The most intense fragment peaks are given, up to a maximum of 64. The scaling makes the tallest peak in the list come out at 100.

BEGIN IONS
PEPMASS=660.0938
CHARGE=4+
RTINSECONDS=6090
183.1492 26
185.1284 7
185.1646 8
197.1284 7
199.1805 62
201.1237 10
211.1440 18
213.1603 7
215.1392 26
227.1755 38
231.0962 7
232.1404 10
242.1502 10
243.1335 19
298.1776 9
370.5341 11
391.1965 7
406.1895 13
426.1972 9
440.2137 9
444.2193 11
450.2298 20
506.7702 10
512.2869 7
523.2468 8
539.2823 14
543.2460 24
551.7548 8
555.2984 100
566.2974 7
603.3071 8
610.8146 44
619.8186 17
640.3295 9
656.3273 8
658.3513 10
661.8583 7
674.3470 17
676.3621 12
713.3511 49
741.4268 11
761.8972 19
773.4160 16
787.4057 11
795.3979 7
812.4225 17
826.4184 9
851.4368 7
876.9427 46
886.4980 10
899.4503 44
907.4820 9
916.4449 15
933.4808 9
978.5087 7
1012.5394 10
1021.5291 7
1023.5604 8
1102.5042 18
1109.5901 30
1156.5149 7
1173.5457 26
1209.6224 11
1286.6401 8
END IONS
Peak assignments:
a2: 183.1492
internal AL: 185.1284
internal LI-CO: 199.1805
internal VT: 201.1237
b2: 211.1440
internal IE-CO: 215.1392
internal LI: 227.1755
internal GAL: 242.1502
internal IE: 243.1335
a3: 298.1776
y10+++: 370.5341
y3: 406.1895
internal PDNV: 426.1972
b4: 440.2137
y8++: 450.2298
y9++: 506.7702
b5: 539.2823
y4: 543.2460
y10++: 555.2984
y11-H2O++: 610.8146
y11++: 619.8186
b6: 640.3295
y5: 656.3273
y12++: 676.3621
y6: 713.3511
b7: 787.4057
y7-NH3: 795.3979
y7: 812.4225
y8: 899.4503
b8: 916.4449
y9: 1012.5394
b10: 1102.5042
y10: 1109.5901
b11-NH3: 1156.5149
b11: 1173.5457
b12: 1286.6401
Best match: LPDNVTFEEGALIEPLSVGIHAC(+57.02)R - 98%
Modifications: carbamidomethylation on C23; Elemental formula: C116H185N31O37S; Error: +7.3 ppm; Share of listed intensity explained: 72%; Cleavages seen: 18 of 23; Order taken from the database: L1-P2, D3-N4, E9-G10, A22-R24

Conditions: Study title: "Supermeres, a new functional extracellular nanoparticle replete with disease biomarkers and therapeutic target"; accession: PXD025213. Source species: Homo sapiens. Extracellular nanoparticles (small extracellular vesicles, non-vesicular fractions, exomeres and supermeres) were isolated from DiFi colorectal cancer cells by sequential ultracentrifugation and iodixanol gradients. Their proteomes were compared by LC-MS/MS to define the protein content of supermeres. Peptides were produced with trypsin as the protease. The instrument was Q Exactive Plus, and the fragmentation method was HCD.